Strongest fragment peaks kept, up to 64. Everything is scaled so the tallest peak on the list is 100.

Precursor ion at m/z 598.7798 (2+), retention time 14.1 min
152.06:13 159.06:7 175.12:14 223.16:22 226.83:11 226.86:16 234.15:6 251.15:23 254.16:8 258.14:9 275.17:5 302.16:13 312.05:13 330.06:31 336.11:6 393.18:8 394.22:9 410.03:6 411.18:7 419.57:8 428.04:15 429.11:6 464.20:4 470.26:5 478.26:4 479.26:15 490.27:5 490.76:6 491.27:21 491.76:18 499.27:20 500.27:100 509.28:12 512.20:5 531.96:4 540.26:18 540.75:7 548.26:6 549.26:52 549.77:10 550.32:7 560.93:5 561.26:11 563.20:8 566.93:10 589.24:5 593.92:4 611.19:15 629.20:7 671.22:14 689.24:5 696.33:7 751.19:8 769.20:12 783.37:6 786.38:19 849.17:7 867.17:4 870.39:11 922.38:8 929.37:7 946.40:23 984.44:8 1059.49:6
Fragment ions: 275.17 y2 +QK, 786.38 y7, 946.40 y8 +C(cam), 1059.49 y9 +L, 251.15 b2 +HL, 411.18 b3 +C(cam), 922.38 b8, 258.14 y2-NH3, 929.37 y8-NH3, 561.26 b5-H2O, 223.16 a2
Proposed sequence: HLC(cam)PANNDQK (low)
Measured neutral mass: 1195.545 Da

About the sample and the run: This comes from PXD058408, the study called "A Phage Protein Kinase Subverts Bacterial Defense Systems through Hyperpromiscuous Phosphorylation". The origin of the sample is Escherichia coli. The study asks how the T7 phage kinase (T7K, gene 0.7) counteracts bacterial defences, using phosphoproteomics of E. coli infected with wild-type T7 and kinase mutants, other phages, or carrying defence systems. The design includes uninfected controls, kinase knockout and catalytic-dead T7 mutants, time courses, and three biological replicates per infection state. Sample details: material: cells. The proteins were cleaved with trypsin. The fragmentation method was HCD.